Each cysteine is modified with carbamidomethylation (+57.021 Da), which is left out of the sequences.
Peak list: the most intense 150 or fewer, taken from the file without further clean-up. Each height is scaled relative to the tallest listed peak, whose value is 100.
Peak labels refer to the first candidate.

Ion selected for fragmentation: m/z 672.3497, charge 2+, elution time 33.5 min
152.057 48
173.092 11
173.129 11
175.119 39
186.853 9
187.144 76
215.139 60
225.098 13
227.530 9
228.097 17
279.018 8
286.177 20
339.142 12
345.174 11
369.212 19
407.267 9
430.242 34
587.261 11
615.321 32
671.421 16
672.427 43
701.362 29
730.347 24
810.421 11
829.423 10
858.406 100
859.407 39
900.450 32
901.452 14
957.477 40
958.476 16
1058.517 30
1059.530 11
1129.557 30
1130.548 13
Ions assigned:
  173.092 int(AT)
  175.119 y1
  187.144 a2
  215.139 b2
  286.177 b3
  369.212 b4-H2O
  430.242 y4
  615.321 y6
  730.347 y7
  858.406 y9
  859.407 y9 isotope
  957.477 y10
  958.476 y10 isotope
  1058.517 y11
  1059.530 y11 isotope
  1129.557 y12
Assignment: TLATVGADGQPSAR, almost certain, 99%
Elemental formula: C55H94N18O21
Theoretical neutral mass: 1342.6841 Da
Precursor error: +0.6 ppm
Intensity explained: 64%
Cleavages seen: 8 of 13
Source protein: Pyridoxine/pyridoxamine 5'-phosphate oxidase (pdxH, Q1LK07)
Residues: 48-61
Taxon: Cupriavidus metallidurans
Measured neutral mass: 1342.685 Da
Order not fixed by the main ion series: T1-L2, G6-A7, G9-Q10, P11-A13

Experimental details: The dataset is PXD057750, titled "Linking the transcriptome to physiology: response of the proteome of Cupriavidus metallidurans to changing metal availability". Origin (species): Cupriavidus metallidurans CH34. Recorded for this sample: medium: Tris-buffered mineral salt medium with sodium gluconate. Proteins were subjected to digestion with trypsin. Instrument and fragmentation method: Orbitrap Exploris 480, HCD.